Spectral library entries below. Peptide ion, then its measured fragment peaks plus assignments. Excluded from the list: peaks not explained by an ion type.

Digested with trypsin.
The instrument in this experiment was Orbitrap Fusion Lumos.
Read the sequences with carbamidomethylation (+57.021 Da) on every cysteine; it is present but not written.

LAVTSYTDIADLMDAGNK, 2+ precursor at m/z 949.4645
129.1020 16 y1-H2O
136.0755 21 imm Y
157.1334 35 a2
171.0765 8 int. TS-H2O
171.1125 7 int. AV
173.1282 10 int. VT-CO
183.1126 9 int. VT-H2O
185.1282 100 b2
189.0869 6 int. TS
201.1231 31 int. VT
223.1072 10 int. SY-CO
229.1180 7 int. DI
251.1024 8 int. SY
254.1494 14 int. AVT-H2O
261.1558 13 y2
272.1601 17 int. AVT
284.1967 24 b3
300.1536 17 int. DIA
318.1766 31 y3
334.1393 19 int. TSY-H2O
352.1490 11 int. TSY
360.1576 6 int. DLM
367.2331 11 b4-H2O
380.1437 9 int. YTD
385.2439 16 b4
389.2134 65 y4
415.1818 9 int. DIAD
454.2648 10 b5-H2O
467.1773 9 int. SYTD
486.2279 6 y5-H2O
487.2173 8 y5-NH3
504.2413 58 y5
635.2789 48 y6
748.3645 51 y7
851.4112 6 b8
863.3911 48 y8
934.4280 87 y9
1047.5129 41 y10
1162.5394 41 y11
1263.5854 71 y12
1426.6497 29 y13
1513.6833 31 y14
1614.7228 23 y15
ID confidence: 99%

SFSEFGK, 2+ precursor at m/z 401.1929
102.0545 2 imm E
120.0806 49 imm F
129.1021 22 y1-H2O
130.0862 14 y1-NH3
147.1126 26 y1
186.1234 16 y2-H2O
187.1072 3 y2-NH3
189.0864 6 int. SE-CO
199.0706 2 int. SE-H2O
204.1339 31 y2
207.1125 100 a2
217.0811 22 int. SE
235.1071 5 b2
351.2020 42 y3
462.2331 4 y4-H2O
480.2424 6 y4
549.2689 3 y5-H2O
567.2766 39 y5
ID confidence: 99%

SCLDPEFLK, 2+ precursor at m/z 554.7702
102.0544 2 imm E
120.0806 4 imm F
129.1020 5 y1-H2O
130.0858 3 y1-NH3
133.0427 2 imm C(cam)
147.1125 9 y1
185.0918 2 int. DP-CO
199.1069 2 int. PE-CO
213.0866 3 int. DP
220.0746 15 a2
227.1021 9 int. PE
246.1268 8 int. CL-CO
248.0694 45 b2
260.1968 6 y2
274.1218 2 int. CL
342.1302 7 int. DPE
361.1530 3 b3
374.1703 17 int. PEF
389.1479 3 int. CLD
407.2645 16 y3
476.1829 2 b4
487.2555 9 int. PEFL
489.1960 5 int. DPEF
502.2487 2 y8-H2O 2+
536.3088 3 y4
615.3535 2 y5-H2O
633.3591 100 y5
748.3872 30 y6
861.4711 44 y7
ID confidence: 99%

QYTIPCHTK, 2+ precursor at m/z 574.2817
101.0707 2 a1
110.0711 6 imm H
129.1021 3 y1-H2O
136.0757 3 imm Y
147.1122 3 y1
239.1142 3 int. HT
248.1599 4 y2
264.1338 15 a2
274.1176 8 b2-H2O
275.0994 4 b2-NH3
292.1283 6 b2
367.2086 5 y3-H2O
375.1653 10 b3-H2O
376.1481 12 b3-NH3
385.2185 12 y3
393.1754 5 b3
395.1485 6 int. PCH
488.2465 4 b4-H2O
496.1960 7 int. PCHT
527.2398 2 y4-H2O
545.2473 5 y4
624.2911 12 y5-H2O
642.3010 100 y5
737.3740 2 y6-H2O
745.3281 4 b6-H2O
755.3848 10 y6
838.4252 3 y7-H2O
856.4310 20 y7
983.4404 5 b8-H2O
1019.4881 3 y8
ID confidence: 99%